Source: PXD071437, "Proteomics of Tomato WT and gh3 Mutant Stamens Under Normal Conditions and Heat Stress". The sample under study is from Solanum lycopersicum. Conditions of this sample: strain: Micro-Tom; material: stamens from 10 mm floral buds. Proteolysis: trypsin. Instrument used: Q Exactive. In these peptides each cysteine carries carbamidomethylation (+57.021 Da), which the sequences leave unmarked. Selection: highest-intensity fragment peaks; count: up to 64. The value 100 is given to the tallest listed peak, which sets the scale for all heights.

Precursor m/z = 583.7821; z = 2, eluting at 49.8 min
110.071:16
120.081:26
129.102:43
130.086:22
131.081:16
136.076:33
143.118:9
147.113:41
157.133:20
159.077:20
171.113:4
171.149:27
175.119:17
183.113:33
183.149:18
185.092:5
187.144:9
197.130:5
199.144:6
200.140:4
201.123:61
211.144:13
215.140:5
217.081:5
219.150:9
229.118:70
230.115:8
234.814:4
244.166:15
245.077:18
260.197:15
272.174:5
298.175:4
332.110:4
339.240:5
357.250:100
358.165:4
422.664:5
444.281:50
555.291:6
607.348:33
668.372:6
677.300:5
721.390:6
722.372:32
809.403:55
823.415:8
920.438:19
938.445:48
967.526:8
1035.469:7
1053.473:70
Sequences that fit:
#1 LDESDYSPLK | very strong, 99%
Calculated monoisotopic mass: 1165.5503 Da | Error: -0.5 ppm | Bonds covered: 9 of 9 | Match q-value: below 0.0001 | Source protein: Cupin type-1 domain-containing protein (LOC101260540, A0A3Q7H3C7) | Location: 302-311
Identified fragments: y1 at 147.113; y2 at 260.197; y3 at 357.250; y4 at 444.281; y5 at 607.348; y6 at 722.372; y7 at 809.403; y8 at 938.445; y9 at 1053.473; b2 at 229.118; y1-H2O at 129.102; y1-NH3 at 130.086; y3-H2O at 339.240; y8-H2O at 920.438; y9-H2O at 1035.469; a2 at 201.123; internal PL-CO at 183.149; internal SP at 185.092; internal PL at 211.144; internal ES at 217.081; internal DE at 245.077; internal SPL at 298.175; internal DES at 332.110; Y immonium at 136.076